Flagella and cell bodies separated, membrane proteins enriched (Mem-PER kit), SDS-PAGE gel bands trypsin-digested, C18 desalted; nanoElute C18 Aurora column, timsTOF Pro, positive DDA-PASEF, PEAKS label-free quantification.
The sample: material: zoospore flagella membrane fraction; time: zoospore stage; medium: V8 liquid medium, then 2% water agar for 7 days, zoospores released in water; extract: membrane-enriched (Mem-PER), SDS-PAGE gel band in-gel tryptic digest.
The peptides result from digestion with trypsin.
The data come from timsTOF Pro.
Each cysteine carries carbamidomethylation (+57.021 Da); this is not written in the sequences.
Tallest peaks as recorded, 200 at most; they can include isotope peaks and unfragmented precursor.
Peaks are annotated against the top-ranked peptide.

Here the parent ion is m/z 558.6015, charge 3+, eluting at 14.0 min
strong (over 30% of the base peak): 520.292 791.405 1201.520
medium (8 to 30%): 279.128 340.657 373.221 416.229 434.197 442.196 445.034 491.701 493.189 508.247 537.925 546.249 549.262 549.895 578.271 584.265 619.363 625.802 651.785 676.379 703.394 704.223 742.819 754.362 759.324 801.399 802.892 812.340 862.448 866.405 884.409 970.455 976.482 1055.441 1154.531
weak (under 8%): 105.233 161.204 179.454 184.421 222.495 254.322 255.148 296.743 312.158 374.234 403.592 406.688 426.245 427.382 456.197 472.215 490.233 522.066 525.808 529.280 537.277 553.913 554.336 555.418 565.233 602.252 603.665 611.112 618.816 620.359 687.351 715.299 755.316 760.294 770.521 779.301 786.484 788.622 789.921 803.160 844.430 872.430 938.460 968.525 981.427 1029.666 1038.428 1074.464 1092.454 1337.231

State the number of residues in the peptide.
Its length is 16 residues.

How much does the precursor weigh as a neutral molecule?
Neutral mass: 1672.783 Da; formula: (m/z − 1.00728) × 3.

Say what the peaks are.
373.22: y3, 520.29: y4, 619.36: y5, 676.38: y6, 791.41: y7, 862.45: y8, 976.48: y9, 537.28: y10++, 472.22: b5, 812.34: b8, 406.69: b8++, 442.20: b9++, 1055.44: b11, 1154.53: b12, 255.15: y2-NH3, 844.43: y8-H2O, 340.66: b7-H2O++, 1038.43: b11-NH3

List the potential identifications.
GGKDNEPNADGVFTPR - 0.99

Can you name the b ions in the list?
b5, b8, b9, b11 and b12.

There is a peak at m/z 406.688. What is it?
The annotation at m/z 406.688 is b8++, which stands for the first 8 residues (GGKDNEPN), charge 2+.